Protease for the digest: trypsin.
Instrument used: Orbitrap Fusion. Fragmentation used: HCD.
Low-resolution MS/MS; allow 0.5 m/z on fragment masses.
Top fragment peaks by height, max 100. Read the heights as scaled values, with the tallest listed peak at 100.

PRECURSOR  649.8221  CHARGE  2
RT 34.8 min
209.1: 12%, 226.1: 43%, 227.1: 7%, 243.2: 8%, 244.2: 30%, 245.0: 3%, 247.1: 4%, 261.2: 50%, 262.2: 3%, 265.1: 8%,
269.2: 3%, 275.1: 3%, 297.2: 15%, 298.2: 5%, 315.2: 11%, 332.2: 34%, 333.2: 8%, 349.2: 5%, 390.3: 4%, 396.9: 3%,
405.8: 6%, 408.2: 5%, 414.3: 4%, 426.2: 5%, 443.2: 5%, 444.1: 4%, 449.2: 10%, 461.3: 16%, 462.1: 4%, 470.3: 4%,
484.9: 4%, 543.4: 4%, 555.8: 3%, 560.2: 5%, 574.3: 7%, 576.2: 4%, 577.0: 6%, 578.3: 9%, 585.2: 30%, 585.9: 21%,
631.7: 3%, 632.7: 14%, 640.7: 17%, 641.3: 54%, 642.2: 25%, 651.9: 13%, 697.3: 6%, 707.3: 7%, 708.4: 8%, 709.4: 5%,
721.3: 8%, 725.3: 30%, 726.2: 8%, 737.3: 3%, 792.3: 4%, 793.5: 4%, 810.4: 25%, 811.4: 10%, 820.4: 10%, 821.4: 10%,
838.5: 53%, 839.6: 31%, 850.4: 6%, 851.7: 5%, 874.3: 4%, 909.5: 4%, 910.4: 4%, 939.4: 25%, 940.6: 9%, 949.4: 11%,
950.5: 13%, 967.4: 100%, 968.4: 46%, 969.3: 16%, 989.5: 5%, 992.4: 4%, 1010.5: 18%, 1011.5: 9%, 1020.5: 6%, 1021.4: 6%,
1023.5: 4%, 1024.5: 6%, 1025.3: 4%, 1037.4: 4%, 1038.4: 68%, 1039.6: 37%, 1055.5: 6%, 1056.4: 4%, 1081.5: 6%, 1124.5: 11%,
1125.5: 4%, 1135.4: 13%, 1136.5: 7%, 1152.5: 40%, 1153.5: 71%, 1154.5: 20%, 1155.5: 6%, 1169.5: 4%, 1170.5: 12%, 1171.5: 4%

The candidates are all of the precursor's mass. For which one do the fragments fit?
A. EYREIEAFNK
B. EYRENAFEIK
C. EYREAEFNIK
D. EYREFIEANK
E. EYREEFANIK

Answer: D, EYREFIEANK.

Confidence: 99%
Peak assignments:
| m/z | ion |
|---|---|
| 967.4 | b7 |
| 1038.4 | b8 |
| 641.3 | parent-H2O 2+ |
| 838.5 | b6 |
| 261.2 | y2 |
| 968.4 | b7 iso1 |
| 1152.5 | b9 |
| 1039.6 | b8 iso1 |
| 332.2 | y3 |
| 839.6 | b6 iso1 |
| 585.2 | y9 2+ |
| 244.2 | y2-NH3 |
| 725.3 | b5 |
| 810.4 | a6 |
| 1010.5 | a8 |
| 461.3 | y4 |
| 1135.4 | b9-NH3 |
| 950.5 | b7-NH3 |
| 1124.5 | a9 |
| 315.2 | y3-NH3 |
| 949.4 | b7-H2O |
| 821.4 | b6-NH3 |
| 449.2 | b3 |
| 820.4 | b6-H2O |
| 578.3 | b4 |
| 726.2 | b5 iso1 |
| 721.3 | y6 |
| 243.2 | y2-H2O |
| 265.1 | a2 |
| 707.3 | b5-H2O |
| 574.3 | y5 |
| 1136.5 | b9-NH3 iso1 |
| 1020.5 | b8-H2O |
| 850.4 | y7 |
| 697.3 | a5 |
| 560.2 | b4-H2O |
| 989.5 | y8-NH3 |
| 462.1 | y4 iso1 |
| 1169.5 | y9 |
| 275.1 | b2-H2O |